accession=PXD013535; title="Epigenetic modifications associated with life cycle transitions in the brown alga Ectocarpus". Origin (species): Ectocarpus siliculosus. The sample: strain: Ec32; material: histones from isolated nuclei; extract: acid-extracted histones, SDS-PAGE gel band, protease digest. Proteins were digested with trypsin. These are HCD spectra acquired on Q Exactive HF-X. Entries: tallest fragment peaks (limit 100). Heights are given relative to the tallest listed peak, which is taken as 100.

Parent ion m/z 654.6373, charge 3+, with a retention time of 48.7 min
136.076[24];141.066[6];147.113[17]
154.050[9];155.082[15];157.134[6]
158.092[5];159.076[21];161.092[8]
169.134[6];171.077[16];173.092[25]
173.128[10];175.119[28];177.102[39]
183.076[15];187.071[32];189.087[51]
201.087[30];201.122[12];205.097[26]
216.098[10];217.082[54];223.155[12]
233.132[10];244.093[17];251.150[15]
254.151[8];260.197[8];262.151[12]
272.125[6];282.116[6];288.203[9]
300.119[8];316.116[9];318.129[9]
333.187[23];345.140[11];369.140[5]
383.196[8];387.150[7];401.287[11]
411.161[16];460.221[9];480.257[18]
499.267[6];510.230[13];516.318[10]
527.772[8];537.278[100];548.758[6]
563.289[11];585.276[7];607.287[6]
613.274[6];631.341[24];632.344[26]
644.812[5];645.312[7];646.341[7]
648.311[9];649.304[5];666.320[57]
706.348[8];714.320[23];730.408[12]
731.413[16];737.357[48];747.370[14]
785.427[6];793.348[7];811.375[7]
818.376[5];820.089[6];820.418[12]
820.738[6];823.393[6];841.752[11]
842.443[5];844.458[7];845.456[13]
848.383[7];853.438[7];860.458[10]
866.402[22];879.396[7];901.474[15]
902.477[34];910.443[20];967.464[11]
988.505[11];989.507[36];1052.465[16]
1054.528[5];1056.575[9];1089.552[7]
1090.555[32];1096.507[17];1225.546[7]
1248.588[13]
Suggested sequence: GFVGSHEPVGEEAEGFASR
Posterior probability: 0.99
Modified residues: none | Monoisotopic mass: 1960.8915 Da | Mass error: -0.7 ppm | Backbone bonds with an ion: 14 of 18 | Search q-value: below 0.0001 | Protein match: Uncharacterized protein (Esi_0071_0036, D7G625) | Position in protein: 2056-2074 | Taxon: Ectocarpus siliculosus | Order not shown by the fragments: G1-F2, V3-H6
Fragment annotation: 158.09 -> y1-NH3+; 175.12 -> y1+; 177.10 -> a2+; 205.10 -> b2+; 254.15 -> int PVG; 262.15 -> y2+; 316.12 -> int GEE; 333.19 -> y3+; 387.15 -> int GEEA; 411.16 -> int GSHE; 480.26 -> y4+; 537.28 -> y5+; 548.76 -> b11++; 585.28 -> b6+; 613.27 -> b12++; 648.31 -> y6-H2O+; 666.32 -> y6+; 714.32 -> b7+; 737.36 -> y7+; 811.38 -> b8+; 848.38 -> y8-H2O+; 866.40 -> y8+; 910.44 -> b9+; 967.46 -> b10+; 1052.47 -> y10+; 1096.51 -> b11+; 1225.55 -> b12+; 1248.59 -> y12+